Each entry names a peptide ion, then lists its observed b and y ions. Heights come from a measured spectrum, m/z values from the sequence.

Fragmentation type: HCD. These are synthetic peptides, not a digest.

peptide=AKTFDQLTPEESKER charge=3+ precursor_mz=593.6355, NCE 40
(175.12,0.36) (y1+);
(200.14,0.25) (b2+);
(260.15,0.02) (y4++);
(282.14,0.03) (b5++);
(301.19,0.07) (b3+);
(304.16,0.09) (y2+);
(389.19,0.01) (y6++);
(432.26,0.07) (y3+);
(437.72,0.32) (y7++);
(448.26,0.04) (b4+);
(488.24,0.03) (y8++);
(519.29,0.35) (y4+);
(563.28,0.09) (b5+);
(648.33,0.37) (y5+);
(674.33,0.06) (b12++);
(691.34,0.11) (b6+);
(777.37,0.27) (y6+);
(804.43,0.04) (b7+);
(874.43,1.00) (y7+);
(975.47,0.16) (y8+);
(1088.56,0.06) (y9+);
(1216.62,0.01) (y10+);
(1331.64,0.02) (y11+)

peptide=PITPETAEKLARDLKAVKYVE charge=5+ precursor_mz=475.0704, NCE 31
(148.06,1.00) (y1+);
(211.14,0.64) (b2+);
(247.13,0.24) (y2+);
(269.65,0.05) (y4++);
(312.19,0.98) (b3+);
(409.24,0.12) (b4+);
(410.19,0.03) (y3+);
(418.75,0.13) (y7++);
(474.92,0.25) (b13+++);
(475.29,0.73) (y8++);
(484.26,0.04) (b9++);
(511.64,0.13) (y13+++);
(532.80,0.06) (y9++);
(538.29,0.68) (y4+);
(554.66,0.23) (y14+++);
(555.32,0.16) (b15+++);
(578.34,0.41) (y15+++);
(579.00,0.20) (b16+++);
(612.02,0.43) (y16+++);
(637.36,0.16) (y5+);
(646.37,0.07) (y11++);
(654.37,0.04) (b12++);
(655.03,0.11) (y17+++);
(687.38,0.32) (y18+++);
(702.91,0.15) (y12++);
(708.39,0.29) (y6+);
(709.07,0.04) (b19+++);
(766.96,0.08) (y13++);
(831.48,0.06) (y14++);
(832.47,0.03) (b15++);
(836.49,0.05) (y7+);
(917.53,0.03) (y16++)

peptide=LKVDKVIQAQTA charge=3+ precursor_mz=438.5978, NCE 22
(191.10,0.64) (y2+);
(242.19,0.32) (b2+);
(292.69,0.02) (b5++);
(319.16,0.01) (y3+);
(341.25,0.04) (b3+);
(342.23,0.05) (b6++);
(398.77,0.13) (b7++);
(429.76,0.05) (y8++);
(456.28,0.11) (b4+);
(462.80,0.18) (b8++);
(498.32,0.33) (b9++);
(562.35,1.00) (b10++);
(584.38,0.05) (b5+);
(612.87,0.54) (b11++);
(683.45,0.06) (b6+);
(796.53,0.04) (b7+);
(924.59,0.05) (b8+);
(995.62,0.03) (b9+)

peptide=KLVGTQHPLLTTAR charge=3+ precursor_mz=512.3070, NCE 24
(175.12,0.02) (y1+);
(242.19,0.07) (b2+);
(341.25,0.05) (b3+);
(347.20,0.02) (y3+);
(382.72,0.17) (b7++);
(386.24,0.65) (y7++);
(431.25,0.02) (b8++);
(448.25,0.11) (y4+);
(454.77,0.06) (y8++);
(487.79,0.11) (b9++);
(544.33,0.05) (b10++);
(561.34,0.23) (y5+);
(569.32,0.03) (y10++);
(597.83,0.35) (y11++);
(627.38,0.08) (b6+);
(647.37,1.00) (y12++);
(674.42,0.07) (y6+);
(703.91,0.77) (y13++);
(764.44,0.30) (b7+);
(771.47,0.36) (y7+);
(908.53,0.04) (y8+)

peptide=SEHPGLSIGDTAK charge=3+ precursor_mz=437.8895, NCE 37
(147.11,0.31) (y1+);
(217.08,0.06) (b2+);
(218.15,0.29) (y2+);
(254.61,0.02) (b5++);
(319.20,0.40) (y3+);
(354.14,0.76) (b3+);
(354.67,0.02) (b7++);
(434.22,0.09) (y4+);
(451.19,0.02) (b4+);
(491.25,1.00) (y5+);
(508.22,0.28) (b5+);
(604.33,0.16) (y6+);
(621.30,0.19) (b6+);
(708.33,0.14) (b7+)

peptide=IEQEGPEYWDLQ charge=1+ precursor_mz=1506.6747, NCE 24
(557.26,0.04) (b5+);
(561.27,0.05) (y4+);
(724.33,0.09) (y5+);
(783.35,0.24) (b7+);
(946.42,0.62) (b8+);
(950.43,0.36) (y7+);
(1007.45,0.70) (y8+);
(1132.49,0.72) (b9+);
(1136.49,0.23) (y9+);
(1247.52,0.55) (b10+);
(1264.55,0.34) (y10+);
(1360.61,1.00) (b11+);
(1393.59,0.05) (y11+)

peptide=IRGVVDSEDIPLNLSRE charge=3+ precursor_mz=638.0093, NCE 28
(148.06,0.02) (y1+);
(304.16,0.02) (y2+);
(391.19,0.07) (y3+);
(414.73,0.91) (y7++);
(426.28,0.03) (b4+);
(428.73,0.02) (b8++);
(471.27,0.03) (y8++);
(486.24,0.25) (b9++);
(504.28,0.06) (y4+);
(525.35,0.07) (b5+);
(528.79,0.04) (y9++);
(542.79,0.02) (b10++);
(591.31,0.02) (b11++);
(618.32,0.26) (y5+);
(640.38,0.09) (b6+);
(727.41,0.05) (b7+);
(731.40,0.12) (y6+);
(828.46,1.00) (y7+);
(856.45,0.05) (b8+);
(941.54,0.02) (y8+);
(971.48,0.75) (b9+);
(1056.57,0.04) (y9+);
(1084.56,0.31) (b10+)